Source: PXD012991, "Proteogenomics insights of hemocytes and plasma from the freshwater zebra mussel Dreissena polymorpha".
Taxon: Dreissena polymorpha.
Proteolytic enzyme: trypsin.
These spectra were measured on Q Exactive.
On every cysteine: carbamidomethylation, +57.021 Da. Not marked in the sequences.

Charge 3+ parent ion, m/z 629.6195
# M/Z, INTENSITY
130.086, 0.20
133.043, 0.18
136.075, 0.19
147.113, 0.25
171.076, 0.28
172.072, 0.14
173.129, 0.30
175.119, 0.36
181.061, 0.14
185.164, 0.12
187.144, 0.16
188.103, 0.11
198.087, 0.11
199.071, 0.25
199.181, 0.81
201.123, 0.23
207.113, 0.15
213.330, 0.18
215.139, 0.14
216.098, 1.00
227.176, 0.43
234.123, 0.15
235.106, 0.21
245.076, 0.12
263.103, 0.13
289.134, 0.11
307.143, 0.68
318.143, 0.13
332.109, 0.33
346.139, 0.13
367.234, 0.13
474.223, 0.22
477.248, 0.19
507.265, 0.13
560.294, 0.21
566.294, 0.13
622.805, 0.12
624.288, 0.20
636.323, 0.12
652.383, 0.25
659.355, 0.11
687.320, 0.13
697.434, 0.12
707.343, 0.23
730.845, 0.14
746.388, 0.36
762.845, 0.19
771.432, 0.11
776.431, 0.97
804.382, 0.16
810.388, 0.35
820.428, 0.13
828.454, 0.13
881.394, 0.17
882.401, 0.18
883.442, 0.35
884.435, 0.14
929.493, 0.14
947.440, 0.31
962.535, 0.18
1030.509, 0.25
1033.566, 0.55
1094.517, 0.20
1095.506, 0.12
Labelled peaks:
ion	m/z
y1-NH3	130.086
Imm-C(cam)	133.043
y1	147.113
a2	188.103
b2-H2O	198.087
b2-NH3	199.071
b2	216.098
y2-H2O	289.134
y2	307.143
internal SED	332.109
b3-NH3	346.139
y8 2+	474.223
y4	477.248
y5	624.288
y6-CH4SO	659.355
y13-CH4SO 2+	730.845
y7-CH4SO	746.388
y13 2+	762.845
y7	810.388
y8-CH4SO	883.442
y8	947.440
y9-CH4SO	1030.509
y9	1094.517
Hits:
- TNFSEDVFHSVM[+15.9949]GLCK: 99%
PTMs: oxidation on M12; Elemental formula: C81H123N21O27S2; Calculated mass: 1885.8339 Da; Precursor mass error: +1.5 ppm; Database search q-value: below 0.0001; Protein match: Kindlin-2 N-terminal domain-containing protein (DPMN_096116, A0A9D4LAJ9); Residues: 109-124; Taxon: Dreissena polymorpha; Neutral mass: 1885.837 Da; Order not fixed by the main ion series: T1-N2, S4-V7, S10-V11, G13-L14